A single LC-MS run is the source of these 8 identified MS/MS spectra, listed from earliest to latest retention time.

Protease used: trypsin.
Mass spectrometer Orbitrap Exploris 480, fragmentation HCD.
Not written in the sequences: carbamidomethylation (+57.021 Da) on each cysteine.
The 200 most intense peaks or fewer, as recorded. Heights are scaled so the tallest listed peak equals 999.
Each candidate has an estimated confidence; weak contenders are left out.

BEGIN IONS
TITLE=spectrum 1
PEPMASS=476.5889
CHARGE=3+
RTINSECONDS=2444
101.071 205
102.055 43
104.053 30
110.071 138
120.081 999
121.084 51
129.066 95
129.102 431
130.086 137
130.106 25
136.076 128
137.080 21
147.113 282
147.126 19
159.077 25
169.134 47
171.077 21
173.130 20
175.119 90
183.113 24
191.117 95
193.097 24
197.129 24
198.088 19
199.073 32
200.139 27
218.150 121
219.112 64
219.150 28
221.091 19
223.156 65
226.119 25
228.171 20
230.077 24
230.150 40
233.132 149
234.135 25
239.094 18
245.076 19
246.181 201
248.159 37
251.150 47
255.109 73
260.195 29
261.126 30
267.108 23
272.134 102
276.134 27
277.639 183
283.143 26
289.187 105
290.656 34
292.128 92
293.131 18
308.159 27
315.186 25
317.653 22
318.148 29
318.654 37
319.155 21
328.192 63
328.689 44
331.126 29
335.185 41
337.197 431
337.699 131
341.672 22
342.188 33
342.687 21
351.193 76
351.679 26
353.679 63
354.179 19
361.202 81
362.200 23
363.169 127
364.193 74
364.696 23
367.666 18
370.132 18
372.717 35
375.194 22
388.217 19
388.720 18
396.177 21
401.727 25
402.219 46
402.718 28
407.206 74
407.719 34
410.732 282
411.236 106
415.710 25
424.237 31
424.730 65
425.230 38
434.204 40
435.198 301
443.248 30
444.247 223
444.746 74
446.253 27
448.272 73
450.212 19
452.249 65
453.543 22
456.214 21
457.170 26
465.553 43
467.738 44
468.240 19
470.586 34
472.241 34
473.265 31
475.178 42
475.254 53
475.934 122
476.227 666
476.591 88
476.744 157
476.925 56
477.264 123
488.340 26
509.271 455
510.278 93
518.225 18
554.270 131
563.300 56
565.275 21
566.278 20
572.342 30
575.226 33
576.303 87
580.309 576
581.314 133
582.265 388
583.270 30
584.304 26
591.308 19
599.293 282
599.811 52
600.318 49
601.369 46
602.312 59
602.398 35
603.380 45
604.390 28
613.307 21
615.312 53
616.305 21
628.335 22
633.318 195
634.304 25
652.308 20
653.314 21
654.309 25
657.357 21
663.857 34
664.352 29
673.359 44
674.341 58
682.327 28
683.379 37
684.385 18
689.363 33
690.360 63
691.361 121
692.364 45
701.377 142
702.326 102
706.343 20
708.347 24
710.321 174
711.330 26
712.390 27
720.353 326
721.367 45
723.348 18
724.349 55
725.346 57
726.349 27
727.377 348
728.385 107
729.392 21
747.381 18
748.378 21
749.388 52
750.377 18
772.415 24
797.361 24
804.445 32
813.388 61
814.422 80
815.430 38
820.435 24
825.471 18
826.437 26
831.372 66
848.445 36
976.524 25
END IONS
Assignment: TKKDEVFAGYAAK
Estimated confidence: 0.99
Alternatives: -
Explained peaks: imm. E (102.055) | imm. F (120.081) | imm. F isotope (121.084) | y1-H2O (129.102) | y1-NH3 (130.086) | y1-H2O isotope (130.106) | imm. Y (136.076) | imm. Y isotope (137.080) | y1 (147.113) | y2-H2O (200.139) | y2 (218.150) | y2 isotope (219.150) | b2 (230.150) | int. FAG (276.134) | y3 (289.187) | y6++ (290.656) | int. AGY (292.128) | int. AGY isotope (293.131) | b6-H2O++ (342.188) | b6-H2O++ isotope (342.687) | b6++ (351.193) | int. AGYA (363.169) | y7++ (364.193) | y7++ isotope (364.696) | b7++ (424.730) | b7++ isotope (425.230) | y4 (452.249) | precursor-H2O+++ (470.586) | int. KDEV (472.241) | b4 (473.265) | precursor+++ (476.591) | precursor+++ isotope (476.925) | y5 (509.271) | y5 isotope (510.278) | y6 (580.309) | y6 isotope (581.314) | b5-H2O (584.304) | y11++ (599.811) | y11++ isotope (600.318) | b5 (602.312) | y12++ (663.857) | b6-H2O (683.379) | b6-H2O isotope (684.385) | b6 (701.377) | y7 (727.377) | y7 isotope (728.385) | y7 2nd isotope (729.392) | y8 (826.437) | b7 (848.445) | b9 (976.524)
Probably mixed in: DRYFQSGTNDVK (3+, m/z 477.23): y2 (246.181) | b2 (272.134) | b3 (435.198) | y4 (475.254) | b4 (582.265) | y6 (633.318) | b5 (710.321) | y7 (720.353) | b6 (797.361)

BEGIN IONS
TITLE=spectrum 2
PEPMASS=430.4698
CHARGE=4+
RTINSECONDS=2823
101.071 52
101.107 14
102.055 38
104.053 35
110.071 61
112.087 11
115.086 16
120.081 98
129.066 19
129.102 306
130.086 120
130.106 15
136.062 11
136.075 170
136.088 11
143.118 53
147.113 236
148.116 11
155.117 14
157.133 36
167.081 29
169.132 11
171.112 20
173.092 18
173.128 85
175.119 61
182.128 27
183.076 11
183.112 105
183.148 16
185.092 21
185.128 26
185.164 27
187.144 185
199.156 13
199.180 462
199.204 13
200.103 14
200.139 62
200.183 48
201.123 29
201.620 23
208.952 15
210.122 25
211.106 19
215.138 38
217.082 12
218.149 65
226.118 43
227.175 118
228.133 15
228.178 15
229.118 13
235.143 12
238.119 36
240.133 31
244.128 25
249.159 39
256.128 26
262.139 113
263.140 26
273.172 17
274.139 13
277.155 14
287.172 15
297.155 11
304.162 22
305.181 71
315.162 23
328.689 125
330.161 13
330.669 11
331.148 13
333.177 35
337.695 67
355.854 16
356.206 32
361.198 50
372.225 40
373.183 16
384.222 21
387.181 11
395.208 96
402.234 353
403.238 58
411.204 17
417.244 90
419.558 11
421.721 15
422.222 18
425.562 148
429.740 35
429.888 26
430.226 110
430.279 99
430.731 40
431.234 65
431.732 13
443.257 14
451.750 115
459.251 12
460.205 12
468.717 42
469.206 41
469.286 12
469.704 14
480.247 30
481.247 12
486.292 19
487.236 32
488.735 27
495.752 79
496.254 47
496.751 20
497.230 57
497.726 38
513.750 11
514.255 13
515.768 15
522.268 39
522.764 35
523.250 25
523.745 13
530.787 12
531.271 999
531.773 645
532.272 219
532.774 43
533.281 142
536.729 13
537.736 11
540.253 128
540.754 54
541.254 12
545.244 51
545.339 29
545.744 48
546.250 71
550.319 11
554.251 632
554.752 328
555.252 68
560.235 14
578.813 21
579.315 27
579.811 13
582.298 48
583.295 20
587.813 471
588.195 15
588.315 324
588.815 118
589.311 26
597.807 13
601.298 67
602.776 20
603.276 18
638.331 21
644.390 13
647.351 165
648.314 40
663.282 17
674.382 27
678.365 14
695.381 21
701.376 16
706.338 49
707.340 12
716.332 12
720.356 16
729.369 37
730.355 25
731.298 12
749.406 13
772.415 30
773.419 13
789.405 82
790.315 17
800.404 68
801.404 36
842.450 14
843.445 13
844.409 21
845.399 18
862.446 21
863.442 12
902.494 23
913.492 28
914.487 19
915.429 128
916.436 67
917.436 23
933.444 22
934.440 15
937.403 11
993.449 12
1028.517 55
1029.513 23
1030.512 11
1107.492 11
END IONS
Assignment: GLFHQHTDGNPLPSAK
Estimated confidence: 0.99
Alternatives: -
Explained peaks: imm. Q (101.071) | imm. K (101.107) | imm. H (110.071) | imm. F (120.081) | y1-H2O (129.102) | y1-NH3 (130.086) | y1-H2O isotope (130.106) | a2 (143.118) | y1 (147.113) | y1 isotope (148.116) | b2 (171.112) | y2-H2O (200.139) | y2-NH3 (201.123) | y4++ (201.620) | y2 (218.149) | int. PSA-H2O (238.119) | y5-H2O++ (249.159) | int. PSA (256.128) | y3-H2O (287.172) | y3 (305.181) | y4-H2O (384.222) | y4 (402.234) | y4 isotope (403.238) | b7++ (411.204) | b8-NH3++ (460.205) | b8++ (468.717) | b9++ (497.230) | b10-H2O++ (545.244) | b10-H2O++ isotope (545.744) | b10++ (554.251) | b10++ isotope (554.752) | b10++ 2nd isotope (555.252) | b11++ (602.776) | b11++ isotope (603.276) | b6 (720.356) | b9 (993.449) | b10 (1107.492)

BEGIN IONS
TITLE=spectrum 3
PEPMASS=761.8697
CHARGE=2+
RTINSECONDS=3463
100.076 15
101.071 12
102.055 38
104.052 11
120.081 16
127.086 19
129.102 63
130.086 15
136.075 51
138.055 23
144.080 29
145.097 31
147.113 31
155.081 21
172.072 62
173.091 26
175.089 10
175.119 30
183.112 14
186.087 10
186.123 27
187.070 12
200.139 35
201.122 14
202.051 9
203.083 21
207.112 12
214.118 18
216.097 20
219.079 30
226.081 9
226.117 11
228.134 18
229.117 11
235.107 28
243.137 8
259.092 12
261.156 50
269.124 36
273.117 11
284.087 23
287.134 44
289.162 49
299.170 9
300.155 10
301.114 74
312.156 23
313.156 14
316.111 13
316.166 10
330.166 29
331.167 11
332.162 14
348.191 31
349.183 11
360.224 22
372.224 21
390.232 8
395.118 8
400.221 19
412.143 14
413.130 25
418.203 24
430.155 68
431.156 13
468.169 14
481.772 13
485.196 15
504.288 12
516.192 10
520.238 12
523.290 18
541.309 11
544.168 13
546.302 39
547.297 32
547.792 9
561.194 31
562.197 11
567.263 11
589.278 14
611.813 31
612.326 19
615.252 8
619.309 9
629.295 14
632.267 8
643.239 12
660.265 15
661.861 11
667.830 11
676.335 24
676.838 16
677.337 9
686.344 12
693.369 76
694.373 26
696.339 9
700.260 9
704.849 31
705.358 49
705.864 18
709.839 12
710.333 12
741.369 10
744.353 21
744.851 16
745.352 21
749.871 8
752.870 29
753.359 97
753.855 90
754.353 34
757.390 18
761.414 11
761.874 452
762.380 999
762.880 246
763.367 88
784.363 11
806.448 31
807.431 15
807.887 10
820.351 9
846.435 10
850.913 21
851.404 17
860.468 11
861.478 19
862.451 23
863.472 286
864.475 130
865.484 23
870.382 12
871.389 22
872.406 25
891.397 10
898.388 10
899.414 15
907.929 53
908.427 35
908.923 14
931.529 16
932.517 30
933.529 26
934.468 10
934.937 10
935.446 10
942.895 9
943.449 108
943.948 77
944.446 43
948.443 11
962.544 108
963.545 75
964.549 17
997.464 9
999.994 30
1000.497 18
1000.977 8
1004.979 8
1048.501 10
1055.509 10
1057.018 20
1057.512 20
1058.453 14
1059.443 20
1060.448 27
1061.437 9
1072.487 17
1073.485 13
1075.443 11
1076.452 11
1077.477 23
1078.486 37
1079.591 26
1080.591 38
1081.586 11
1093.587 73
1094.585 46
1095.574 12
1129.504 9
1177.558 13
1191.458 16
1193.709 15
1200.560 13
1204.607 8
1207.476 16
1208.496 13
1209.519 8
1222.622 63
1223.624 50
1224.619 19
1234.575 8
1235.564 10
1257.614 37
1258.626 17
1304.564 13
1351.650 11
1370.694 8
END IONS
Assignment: NGEEMVGLFKENR
Estimated confidence: 0.99
Alternatives: -
Explained peaks: imm. E (102.055) | imm. M (104.052) | imm. F (120.081) | b2 (172.072) | y1 (175.119) | int. GE (187.070) | int. EE (259.092) | a3 (273.117) | b3-NH3 (284.087) | y2 (289.162) | b3 (301.114) | int. GEE (316.111) | b4-H2O (412.143) | b4-NH3 (413.130) | y3 (418.203) | b4 (430.155) | b4 isotope (431.156) | y8++ (481.772) | b5-NH3 (544.168) | y4 (546.302) | y9++ (547.297) | b5 (561.194) | b5 isotope (562.197) | y10++ (611.813) | a6 (632.267) | b6-NH3 (643.239) | b6 (660.265) | y11-NH3++ (667.830) | y11++ (676.335) | y11++ isotope (676.838) | y11++ 2nd isotope (677.337) | y5 (693.369) | y5 isotope (694.373) | y12-NH3++ (696.339) | b7-NH3 (700.260) | y12++ (704.849) | precursor-H2O++ (752.870) | precursor-NH3++ (753.359) | precursor-NH3++ isotope (753.855) | precursor-NH3++ 2nd isotope (754.353) | y6 (806.448) | y7-NH3 (846.435) | y7 (863.472) | y7 isotope (864.475) | y7 2nd isotope (865.484) | y8 (962.544) | y8 isotope (963.545) | y8 2nd isotope (964.549) | y9 (1093.587) | y9 isotope (1094.585) | y10-H2O (1204.607) | y10 (1222.622) | y10 isotope (1223.624) | y10 2nd isotope (1224.619) | b11 (1234.575) | y11 (1351.650)

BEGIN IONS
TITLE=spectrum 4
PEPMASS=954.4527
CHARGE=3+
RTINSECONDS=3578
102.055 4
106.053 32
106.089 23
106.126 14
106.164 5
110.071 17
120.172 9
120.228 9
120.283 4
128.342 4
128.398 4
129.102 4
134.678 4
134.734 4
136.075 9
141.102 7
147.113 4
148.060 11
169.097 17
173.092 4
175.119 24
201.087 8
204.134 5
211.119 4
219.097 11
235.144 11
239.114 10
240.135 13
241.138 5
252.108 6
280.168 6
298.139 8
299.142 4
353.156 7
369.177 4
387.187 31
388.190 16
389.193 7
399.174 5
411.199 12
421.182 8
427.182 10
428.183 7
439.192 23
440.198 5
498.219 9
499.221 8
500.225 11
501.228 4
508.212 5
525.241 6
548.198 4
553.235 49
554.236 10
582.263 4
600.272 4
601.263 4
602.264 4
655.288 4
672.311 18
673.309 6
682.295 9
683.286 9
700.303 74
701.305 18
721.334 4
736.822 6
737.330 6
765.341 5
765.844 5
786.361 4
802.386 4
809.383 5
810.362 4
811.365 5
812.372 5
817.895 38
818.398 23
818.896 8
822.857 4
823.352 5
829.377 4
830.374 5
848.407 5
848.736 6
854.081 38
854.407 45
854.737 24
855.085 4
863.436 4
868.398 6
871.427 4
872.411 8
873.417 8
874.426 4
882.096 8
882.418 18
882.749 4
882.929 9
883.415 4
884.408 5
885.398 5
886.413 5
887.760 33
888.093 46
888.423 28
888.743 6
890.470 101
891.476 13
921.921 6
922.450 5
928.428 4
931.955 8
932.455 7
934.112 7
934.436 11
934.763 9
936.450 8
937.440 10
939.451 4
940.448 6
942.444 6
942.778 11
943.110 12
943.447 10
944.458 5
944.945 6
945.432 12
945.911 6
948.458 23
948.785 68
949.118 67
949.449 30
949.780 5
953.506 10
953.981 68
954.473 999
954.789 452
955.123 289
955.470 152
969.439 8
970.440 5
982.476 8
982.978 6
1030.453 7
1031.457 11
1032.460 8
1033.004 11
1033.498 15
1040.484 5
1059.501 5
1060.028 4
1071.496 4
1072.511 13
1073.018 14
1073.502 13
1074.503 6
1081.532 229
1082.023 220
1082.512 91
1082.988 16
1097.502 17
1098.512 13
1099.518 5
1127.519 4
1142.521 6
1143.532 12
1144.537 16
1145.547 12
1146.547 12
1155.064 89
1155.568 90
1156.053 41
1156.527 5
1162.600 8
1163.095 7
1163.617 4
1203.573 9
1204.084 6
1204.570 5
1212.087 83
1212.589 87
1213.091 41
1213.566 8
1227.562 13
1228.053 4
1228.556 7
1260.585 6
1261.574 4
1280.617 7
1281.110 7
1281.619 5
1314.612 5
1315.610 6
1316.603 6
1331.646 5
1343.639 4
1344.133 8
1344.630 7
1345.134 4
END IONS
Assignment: AETHNFPTTVEPFNGASTGTGGEIRDR
Estimated confidence: 0.99
Alternatives: -
Explained peaks: imm. E (102.055) | imm. H (110.071) | a2 (173.092) | y1 (175.119) | b2 (201.087) | int. TH-CO (211.119) | int. TH (239.114) | int. HN (252.108) | y4++ (280.168) | int. THN (353.156) | int. HNF (399.174) | a4 (411.199) | b4-H2O (421.182) | b4 (439.192) | b4 isotope (440.198) | b9++ (500.225) | a5 (525.241) | b5 (553.235) | b5 isotope (554.236) | a6 (672.311) | a6 isotope (673.309) | b6-H2O (682.295) | b6-NH3 (683.286) | b6 (700.303) | b6 isotope (701.305) | y16-NH3++ (809.383) | y16++ (817.895) | y16++ isotope (818.398) | y16++ 2nd isotope (818.896) | y24+++ (854.081) | y17-H2O++ (873.417) | y17++ (882.418) | y25+++ (887.760) | y25+++ isotope (888.093) | y25+++ 2nd isotope (888.423) | y18++ (931.955) | y18++ isotope (932.455) | b18-H2O++ (942.444) | precursor-H2O+++ (948.458) | precursor-NH3+++ (948.785) | precursor-NH3+++ isotope (949.118) | precursor-NH3+++ 2nd isotope (949.449) | precursor-NH3+++ 3rd isotope (949.780) | y19++ (982.476) | y19++ isotope (982.978) | b20++ (1030.453) | y20++ (1033.004) | y20++ isotope (1033.498) | y21-H2O++ (1072.511) | y21-H2O++ isotope (1073.018) | y21++ (1081.532) | y22++ (1155.064) | y22++ isotope (1155.568) | y23-NH3++ (1203.573) | y23-NH3++ isotope (1204.084) | y23++ (1212.087) | y23++ isotope (1212.589) | y23++ 2nd isotope (1213.091) | b11 (1227.562) | b11 isotope (1228.556) | y24++ (1280.617) | y24++ isotope (1281.110) | y24++ 2nd isotope (1281.619) | b26++ (1344.133) | b26++ isotope (1344.630) | b26++ 2nd isotope (1345.134)

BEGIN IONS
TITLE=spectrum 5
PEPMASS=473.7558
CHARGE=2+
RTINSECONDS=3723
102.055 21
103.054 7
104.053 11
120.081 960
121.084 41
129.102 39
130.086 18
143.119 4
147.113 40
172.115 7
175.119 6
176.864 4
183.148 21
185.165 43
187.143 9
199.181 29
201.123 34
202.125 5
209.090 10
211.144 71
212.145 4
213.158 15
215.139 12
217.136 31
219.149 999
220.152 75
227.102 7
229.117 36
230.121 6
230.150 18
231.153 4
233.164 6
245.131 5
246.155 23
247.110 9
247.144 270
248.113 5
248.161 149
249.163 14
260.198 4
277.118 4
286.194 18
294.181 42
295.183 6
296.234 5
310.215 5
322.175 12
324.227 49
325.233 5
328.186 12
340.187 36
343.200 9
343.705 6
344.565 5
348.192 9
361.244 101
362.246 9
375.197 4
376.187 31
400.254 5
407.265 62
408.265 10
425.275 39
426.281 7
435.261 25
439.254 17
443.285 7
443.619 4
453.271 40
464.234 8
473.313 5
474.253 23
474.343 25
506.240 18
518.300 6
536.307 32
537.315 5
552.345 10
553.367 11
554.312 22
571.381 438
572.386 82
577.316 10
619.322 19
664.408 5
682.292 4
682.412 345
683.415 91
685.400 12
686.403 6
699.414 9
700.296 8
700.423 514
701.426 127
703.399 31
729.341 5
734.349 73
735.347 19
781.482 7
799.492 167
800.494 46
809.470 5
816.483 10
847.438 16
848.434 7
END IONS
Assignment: VLDIMEAR
Estimated confidence: 0.90
Alternatives: -
Explained peaks: imm. E (102.055) | imm. M (104.053) | y1 (175.119) | a2 (185.165) | b2 (213.158) | y2 (246.155) | b3 (328.186) | y3 (375.197) | y4 (506.240) | y5 (619.322) | y6 (734.349) | y6 isotope (735.347) | y7 (847.438) | y7 isotope (848.434)
Probably mixed in: FVEPLITK (2+, m/z 473.78): y1 (147.113) | b2 (247.144) | y2 (248.161) | y3 (361.244) | b3 (376.187) | y5 (571.381) | y6 (700.423) | y7 (799.492)

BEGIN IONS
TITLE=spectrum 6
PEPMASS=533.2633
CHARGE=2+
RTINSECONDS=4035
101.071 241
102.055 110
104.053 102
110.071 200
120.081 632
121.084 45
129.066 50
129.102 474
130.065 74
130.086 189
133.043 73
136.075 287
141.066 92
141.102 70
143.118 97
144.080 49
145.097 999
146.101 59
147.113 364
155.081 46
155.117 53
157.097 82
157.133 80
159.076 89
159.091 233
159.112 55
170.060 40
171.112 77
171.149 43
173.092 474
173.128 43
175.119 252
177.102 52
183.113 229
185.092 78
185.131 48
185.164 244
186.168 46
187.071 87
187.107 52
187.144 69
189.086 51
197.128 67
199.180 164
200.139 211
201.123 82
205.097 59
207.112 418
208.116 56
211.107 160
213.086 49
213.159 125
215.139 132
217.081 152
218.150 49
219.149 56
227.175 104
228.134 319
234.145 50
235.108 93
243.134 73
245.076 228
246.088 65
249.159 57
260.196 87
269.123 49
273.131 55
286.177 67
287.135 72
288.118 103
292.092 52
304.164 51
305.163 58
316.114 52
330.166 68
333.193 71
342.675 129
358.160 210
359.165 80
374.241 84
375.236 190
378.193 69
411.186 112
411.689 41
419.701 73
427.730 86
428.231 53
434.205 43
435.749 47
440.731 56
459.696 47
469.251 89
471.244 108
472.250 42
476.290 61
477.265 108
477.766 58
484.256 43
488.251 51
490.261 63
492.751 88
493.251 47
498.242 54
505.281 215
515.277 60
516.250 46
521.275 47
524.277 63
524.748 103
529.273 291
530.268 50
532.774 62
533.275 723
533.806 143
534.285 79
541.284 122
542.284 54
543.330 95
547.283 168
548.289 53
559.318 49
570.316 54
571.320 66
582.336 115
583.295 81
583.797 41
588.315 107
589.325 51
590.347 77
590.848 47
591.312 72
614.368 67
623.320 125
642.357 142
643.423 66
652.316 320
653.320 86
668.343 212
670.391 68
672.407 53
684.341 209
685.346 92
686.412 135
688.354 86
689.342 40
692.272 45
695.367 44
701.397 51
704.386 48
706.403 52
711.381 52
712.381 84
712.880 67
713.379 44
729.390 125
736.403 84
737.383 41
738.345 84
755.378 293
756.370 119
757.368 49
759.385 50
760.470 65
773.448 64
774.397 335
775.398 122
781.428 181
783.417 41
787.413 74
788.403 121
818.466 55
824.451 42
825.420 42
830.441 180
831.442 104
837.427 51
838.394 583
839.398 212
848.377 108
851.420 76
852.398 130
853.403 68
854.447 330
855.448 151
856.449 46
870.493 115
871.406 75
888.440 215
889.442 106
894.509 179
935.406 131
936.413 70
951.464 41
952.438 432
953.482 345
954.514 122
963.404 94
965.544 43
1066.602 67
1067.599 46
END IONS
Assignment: INWM(+15.99)MNIK
Estimated confidence: 0.95
Alternatives: -
Explained peaks: imm. M (104.053) | y1-H2O (129.102) | y1-NH3 (130.086) | y1 (147.113) | imm. W (159.091) | a2 (200.139) | b2-NH3 (211.107) | b2 (228.134) | y2 (260.196) | y3 (374.241) | y6-NH3++ (411.186) | y6-NH3++ isotope (411.689) | y6++ (419.701) | y4-NH3 (488.251) | y4 (505.281) | precursor-NH3++ (524.748) | y5-CH4SO (588.315) | y5 (652.316) | y5 isotope (653.320) | y6-CH4SO (774.397) | y6-CH4SO isotope (775.398) | y6 (838.394) | y6 isotope (839.398) | y7-CH4SO (888.440) | y7-CH4SO isotope (889.442) | y7-NH3 (935.406) | y7-NH3 isotope (936.413) | y7 (952.438)

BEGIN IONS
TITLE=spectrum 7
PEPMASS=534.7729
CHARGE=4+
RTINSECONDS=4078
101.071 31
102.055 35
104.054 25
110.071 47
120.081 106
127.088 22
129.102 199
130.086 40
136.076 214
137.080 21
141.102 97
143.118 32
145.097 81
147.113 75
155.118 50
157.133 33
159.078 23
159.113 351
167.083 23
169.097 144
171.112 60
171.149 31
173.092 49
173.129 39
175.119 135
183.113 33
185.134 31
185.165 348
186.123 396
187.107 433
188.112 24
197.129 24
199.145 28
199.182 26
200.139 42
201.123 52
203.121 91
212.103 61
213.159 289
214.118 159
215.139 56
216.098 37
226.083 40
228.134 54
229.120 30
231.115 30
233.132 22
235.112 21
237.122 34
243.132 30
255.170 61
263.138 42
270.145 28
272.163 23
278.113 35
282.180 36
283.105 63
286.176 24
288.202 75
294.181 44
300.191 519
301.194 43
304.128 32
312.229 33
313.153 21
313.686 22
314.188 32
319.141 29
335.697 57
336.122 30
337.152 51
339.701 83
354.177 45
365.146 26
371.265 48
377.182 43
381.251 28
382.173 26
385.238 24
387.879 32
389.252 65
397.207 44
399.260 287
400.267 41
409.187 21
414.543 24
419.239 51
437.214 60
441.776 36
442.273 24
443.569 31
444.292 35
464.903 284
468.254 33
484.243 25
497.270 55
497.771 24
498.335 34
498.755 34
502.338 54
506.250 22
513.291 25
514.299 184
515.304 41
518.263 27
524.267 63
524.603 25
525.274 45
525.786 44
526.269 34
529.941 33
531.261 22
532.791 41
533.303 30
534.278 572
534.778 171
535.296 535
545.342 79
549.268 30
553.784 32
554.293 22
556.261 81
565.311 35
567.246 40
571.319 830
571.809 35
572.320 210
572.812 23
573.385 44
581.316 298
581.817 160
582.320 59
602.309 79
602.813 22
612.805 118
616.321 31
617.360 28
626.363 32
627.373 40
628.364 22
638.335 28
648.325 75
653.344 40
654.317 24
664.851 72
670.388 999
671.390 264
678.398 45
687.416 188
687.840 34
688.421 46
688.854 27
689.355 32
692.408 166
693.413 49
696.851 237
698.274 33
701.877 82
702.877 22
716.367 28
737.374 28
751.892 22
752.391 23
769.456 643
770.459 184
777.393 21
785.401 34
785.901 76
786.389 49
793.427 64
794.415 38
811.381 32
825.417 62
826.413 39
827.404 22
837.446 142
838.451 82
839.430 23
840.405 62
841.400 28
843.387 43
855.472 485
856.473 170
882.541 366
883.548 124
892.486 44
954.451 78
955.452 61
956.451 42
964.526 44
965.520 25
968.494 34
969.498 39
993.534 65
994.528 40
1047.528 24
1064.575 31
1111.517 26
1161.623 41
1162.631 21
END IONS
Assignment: IGTYNPNTNPATVDLKFDR
Estimated confidence: 0.90
Alternatives: -
Explained peaks: imm. F (120.081) | imm. Y (136.076) | imm. Y isotope (137.080) | a2 (143.118) | b2 (171.112) | y1 (175.119) | b3 (272.163) | y5++ (339.701) | y10+++ (387.879) | y6++ (397.207) | y3 (437.214) | y8++ (497.270) | y8++ isotope (497.771) | y14+++ (529.941) | b5-H2O (531.261) | y9++ (532.791) | precursor++++ (534.778) | b5 (549.268) | y4 (565.311) | y10++ (581.316) | y10++ isotope (581.817) | y10++ 2nd isotope (582.320) | y11++ (638.335) | y5 (678.398) | y12++ (688.854) | y12++ isotope (689.355) | y13-NH3++ (737.374) | y14-H2O++ (785.401) | y14-NH3++ (785.901) | y6 (793.427) | y14++ (794.415) | b8-H2O (843.387) | y7 (892.486) | y8 (993.534) | y9 (1064.575) | y10 (1161.623) | y10 isotope (1162.631)
Probably mixed in: SVIVVGPELR (2+, m/z 534.82): b2 (187.107) | y2 (288.202) | b3 (300.191) | b4 (399.260) | y4 (514.299) | y5 (571.319) | y6 (670.388) | y7 (769.456) | y8 (882.541)

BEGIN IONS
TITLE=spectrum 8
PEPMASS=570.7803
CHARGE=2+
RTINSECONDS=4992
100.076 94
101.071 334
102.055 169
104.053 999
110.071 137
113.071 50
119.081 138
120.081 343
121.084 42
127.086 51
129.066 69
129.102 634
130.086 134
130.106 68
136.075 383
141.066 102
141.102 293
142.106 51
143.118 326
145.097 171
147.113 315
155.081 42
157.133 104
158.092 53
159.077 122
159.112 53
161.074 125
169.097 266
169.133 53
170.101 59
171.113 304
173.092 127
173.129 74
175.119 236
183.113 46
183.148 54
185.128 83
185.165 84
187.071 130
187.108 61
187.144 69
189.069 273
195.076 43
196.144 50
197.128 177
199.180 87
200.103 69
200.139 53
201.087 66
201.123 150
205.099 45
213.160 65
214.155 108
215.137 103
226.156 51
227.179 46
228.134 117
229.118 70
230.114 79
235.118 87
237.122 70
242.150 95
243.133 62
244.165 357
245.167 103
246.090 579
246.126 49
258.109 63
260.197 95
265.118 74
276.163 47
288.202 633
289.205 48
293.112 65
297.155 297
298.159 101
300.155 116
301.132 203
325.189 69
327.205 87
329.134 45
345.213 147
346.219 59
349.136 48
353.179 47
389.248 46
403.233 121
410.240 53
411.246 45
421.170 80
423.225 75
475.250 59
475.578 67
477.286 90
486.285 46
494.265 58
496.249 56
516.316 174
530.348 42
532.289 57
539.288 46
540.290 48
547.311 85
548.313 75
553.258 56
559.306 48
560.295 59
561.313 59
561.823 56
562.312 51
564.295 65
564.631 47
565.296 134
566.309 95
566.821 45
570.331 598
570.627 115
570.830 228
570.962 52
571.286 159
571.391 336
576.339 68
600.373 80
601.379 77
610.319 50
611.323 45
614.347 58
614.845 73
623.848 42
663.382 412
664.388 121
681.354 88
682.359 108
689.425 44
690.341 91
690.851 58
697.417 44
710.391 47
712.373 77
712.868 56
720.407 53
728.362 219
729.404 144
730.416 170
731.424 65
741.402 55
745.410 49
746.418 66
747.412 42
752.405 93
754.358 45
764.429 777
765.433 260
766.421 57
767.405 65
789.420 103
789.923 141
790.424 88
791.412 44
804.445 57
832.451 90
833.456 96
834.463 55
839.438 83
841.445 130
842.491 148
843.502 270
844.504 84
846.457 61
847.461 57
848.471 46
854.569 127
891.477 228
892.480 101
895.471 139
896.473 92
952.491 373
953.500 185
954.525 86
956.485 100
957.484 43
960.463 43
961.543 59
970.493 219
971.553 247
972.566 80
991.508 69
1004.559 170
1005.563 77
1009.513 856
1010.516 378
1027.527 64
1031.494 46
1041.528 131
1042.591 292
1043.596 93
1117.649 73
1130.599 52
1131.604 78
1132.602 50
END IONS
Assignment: MGGMTFIDLR
Estimated confidence: 0.99
Alternatives: -
Explained peaks: imm. M (104.053) | imm. F (120.081) | imm. F isotope (121.084) | y1-NH3 (158.092) | a2 (161.074) | y1 (175.119) | b2 (189.069) | b3 (246.090) | y2 (288.202) | y2 isotope (289.205) | y3 (403.233) | y4 (516.316) | y5 (663.382) | y5 isotope (664.388) | y6-H2O (746.418) | y6 (764.429) | y6 isotope (765.433) | y7 (895.471) | y7 isotope (896.473) | y8 (952.491) | y8 isotope (953.500) | y9-H2O (991.508) | y9 (1009.513) | y9 isotope (1010.516)